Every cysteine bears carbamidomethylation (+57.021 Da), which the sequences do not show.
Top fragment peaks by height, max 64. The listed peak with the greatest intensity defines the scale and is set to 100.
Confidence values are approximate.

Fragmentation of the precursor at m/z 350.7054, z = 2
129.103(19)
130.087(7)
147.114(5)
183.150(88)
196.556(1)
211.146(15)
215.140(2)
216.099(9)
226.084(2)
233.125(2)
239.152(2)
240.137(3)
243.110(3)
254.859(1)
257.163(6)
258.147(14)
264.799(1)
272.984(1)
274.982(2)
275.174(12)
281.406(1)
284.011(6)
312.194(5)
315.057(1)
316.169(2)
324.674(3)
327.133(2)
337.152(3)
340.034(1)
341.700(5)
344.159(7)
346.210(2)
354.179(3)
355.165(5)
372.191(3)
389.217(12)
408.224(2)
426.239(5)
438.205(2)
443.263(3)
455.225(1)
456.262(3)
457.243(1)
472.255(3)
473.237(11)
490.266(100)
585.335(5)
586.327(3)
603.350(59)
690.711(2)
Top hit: PITNQK (confidence 0.99)
PTMs: none; Monoisotopic mass: 699.3915 Da; From protein: Bleomycin hydrolase (BLMH, Q13867)
Explained peaks: 129.103 (y1-H2O), 130.087 (y1-NH3), 147.114 (y1), 183.150 (a2), 211.146 (b2), 215.140 (int. IT), 216.099 (int. TN), 243.110 (int. NQ), 257.163 (y2-H2O), 258.147 (y2-NH3), 275.174 (y2), 312.194 (b3), 341.700 (parent-H2O^2), 344.159 (int. TNQ), 372.191 (y3-NH3), 389.217 (y3), 408.224 (b4-H2O), 426.239 (b4), 457.243 (int. ITNQ), 472.255 (y4-H2O), 473.237 (y4-NH3), 490.266 (y4), 585.335 (y5-H2O), 586.327 (y5-NH3), 603.350 (y5)

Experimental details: The sample is from Homo sapiens. Proteolysis: trypsin. Peptide fragmentation: HCD.